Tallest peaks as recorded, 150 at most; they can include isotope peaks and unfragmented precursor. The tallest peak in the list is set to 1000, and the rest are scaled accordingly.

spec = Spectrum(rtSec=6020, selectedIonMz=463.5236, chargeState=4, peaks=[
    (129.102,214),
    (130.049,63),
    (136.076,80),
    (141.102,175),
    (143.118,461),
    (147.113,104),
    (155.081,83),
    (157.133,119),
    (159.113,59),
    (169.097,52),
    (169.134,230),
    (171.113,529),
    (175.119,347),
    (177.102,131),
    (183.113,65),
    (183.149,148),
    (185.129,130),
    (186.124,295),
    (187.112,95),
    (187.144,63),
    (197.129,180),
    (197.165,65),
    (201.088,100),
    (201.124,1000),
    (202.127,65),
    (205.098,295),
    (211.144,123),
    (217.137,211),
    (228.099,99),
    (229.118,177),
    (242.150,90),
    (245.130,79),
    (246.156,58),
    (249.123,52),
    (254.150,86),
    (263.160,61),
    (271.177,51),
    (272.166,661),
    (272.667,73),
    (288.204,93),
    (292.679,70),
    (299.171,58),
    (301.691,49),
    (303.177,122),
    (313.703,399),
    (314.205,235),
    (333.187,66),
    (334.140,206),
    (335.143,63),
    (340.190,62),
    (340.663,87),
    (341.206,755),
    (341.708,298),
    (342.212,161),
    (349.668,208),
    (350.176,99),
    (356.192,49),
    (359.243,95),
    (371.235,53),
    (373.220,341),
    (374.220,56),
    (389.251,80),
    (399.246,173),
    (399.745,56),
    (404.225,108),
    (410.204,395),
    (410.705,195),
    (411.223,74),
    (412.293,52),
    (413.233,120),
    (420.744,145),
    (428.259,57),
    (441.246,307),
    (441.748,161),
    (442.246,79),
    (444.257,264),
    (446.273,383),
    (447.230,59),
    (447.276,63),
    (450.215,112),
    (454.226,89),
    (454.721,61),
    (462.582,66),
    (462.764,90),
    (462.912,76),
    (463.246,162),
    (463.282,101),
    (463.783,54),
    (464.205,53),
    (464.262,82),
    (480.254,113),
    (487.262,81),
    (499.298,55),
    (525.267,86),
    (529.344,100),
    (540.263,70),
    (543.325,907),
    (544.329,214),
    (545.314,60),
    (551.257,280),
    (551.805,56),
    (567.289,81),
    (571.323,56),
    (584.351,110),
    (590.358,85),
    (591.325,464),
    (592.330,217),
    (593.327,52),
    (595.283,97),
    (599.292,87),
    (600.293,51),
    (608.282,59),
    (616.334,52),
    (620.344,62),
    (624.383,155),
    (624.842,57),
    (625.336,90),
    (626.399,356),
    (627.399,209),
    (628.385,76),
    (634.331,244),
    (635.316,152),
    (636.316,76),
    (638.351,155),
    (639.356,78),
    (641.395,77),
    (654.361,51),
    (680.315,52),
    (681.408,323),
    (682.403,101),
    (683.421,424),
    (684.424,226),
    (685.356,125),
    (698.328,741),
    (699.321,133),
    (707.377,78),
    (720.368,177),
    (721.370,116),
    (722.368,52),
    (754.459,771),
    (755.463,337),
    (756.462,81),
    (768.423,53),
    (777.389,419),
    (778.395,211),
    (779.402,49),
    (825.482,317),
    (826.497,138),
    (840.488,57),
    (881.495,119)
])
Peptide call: K[+57.0215]LIGATKPLEAEPGTIR
Estimated probability: 45%
Not ruled out: [+57.0215]-KLIGATKPLEAEPGTIR (10%)
Localization is not certain.
Labelled peaks for the first candidate: 141.10 b2-18^2 | 175.12 y1 | 186.12 y3-18^2 | 263.16 y5-18^2 | 271.18 y2-17 | 272.17 y5^2 | 272.67 y5^2 isotope | 288.20 y2 | 389.25 y3 | 412.29 b3 | 428.26 y4-18 | 446.27 y4 | 447.28 y4 isotope | 543.33 y5 | 544.33 y5 isotope | 590.36 b11^2 | 641.40 b6 | 654.36 y6-18 | 768.42 y15-17^2

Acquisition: Sample details: organism: Synechococcus; treatment: cyanophage infection. The digestion used trypsin. The spectra come from Q Exactive, and fragmentation was by HCD.